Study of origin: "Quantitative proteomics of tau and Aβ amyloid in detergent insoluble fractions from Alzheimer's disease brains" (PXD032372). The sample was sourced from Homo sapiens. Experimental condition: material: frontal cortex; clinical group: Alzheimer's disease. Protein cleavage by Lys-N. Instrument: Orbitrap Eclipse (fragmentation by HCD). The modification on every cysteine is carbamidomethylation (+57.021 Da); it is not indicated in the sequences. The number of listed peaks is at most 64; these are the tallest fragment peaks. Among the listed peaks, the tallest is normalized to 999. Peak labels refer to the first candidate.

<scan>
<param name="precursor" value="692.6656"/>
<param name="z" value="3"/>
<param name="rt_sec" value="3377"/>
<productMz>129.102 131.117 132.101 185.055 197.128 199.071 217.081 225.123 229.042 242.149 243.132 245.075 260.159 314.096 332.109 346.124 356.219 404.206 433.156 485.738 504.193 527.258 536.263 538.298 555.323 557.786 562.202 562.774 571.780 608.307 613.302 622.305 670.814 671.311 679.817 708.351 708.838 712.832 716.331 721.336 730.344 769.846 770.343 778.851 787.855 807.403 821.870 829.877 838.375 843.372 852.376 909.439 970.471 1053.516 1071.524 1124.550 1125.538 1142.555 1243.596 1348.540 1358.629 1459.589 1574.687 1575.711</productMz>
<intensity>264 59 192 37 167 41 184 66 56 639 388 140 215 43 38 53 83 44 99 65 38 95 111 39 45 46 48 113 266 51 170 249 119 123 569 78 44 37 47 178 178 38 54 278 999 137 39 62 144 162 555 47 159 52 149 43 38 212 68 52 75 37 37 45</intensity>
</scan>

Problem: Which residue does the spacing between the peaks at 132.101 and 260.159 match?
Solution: The step is 128.058; glutamine (Q) has residue mass 128.059 and matches it.

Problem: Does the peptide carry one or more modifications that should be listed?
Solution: None.

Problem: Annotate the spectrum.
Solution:
y1	132.10
y2	260.16
b5	555.32
b7	807.40
b7^2+	404.21
b8	970.47
b8^2+	485.74
b9	1071.52
b9^2+	536.26
b10	1142.56
b10^2+	571.78
b11	1243.60
b11^2+	622.31
b12	1358.63
b12^2+	679.82
b13^2+	730.34
b14^2+	787.86
b15^2+	852.38
y2-H2O	242.15
y2-NH3	243.13
y3-NH3	356.22
b5-NH3	538.30
b9-H2O	1053.52
b9-H2O^2+	527.26
b10-H2O	1124.55
b10-H2O^2+	562.77
b11-H2O^2+	613.30
b12-H2O^2+	670.81
b12-NH3^2+	671.31
b13-H2O^2+	721.34
b14-H2O^2+	778.85
b15-H2O^2+	843.37
int TD-H2O	199.07
int TD	217.08
int DE	245.08
int DTD-H2O	314.10
int DTD	332.11
int TDE	346.12
int TDTD	433.16

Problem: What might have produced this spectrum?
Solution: {"KVQAQHDYTATDTDELQL": "almost certain"}

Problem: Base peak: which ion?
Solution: m/z 787.855 is assigned as b14^2+, that is, the first 14 residues (KVQAQHDYTATDTD), charge 2+.

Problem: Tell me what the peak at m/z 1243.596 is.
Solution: The peak at m/z 1243.596 is the ion b11, which here means the first 11 residues (KVQAQHDYTAT), charge 1+.

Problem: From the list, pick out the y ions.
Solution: y1 and y2.

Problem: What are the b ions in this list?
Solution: b5, b7, b8, b9, b10, b11, b12, b13, b14 and b15.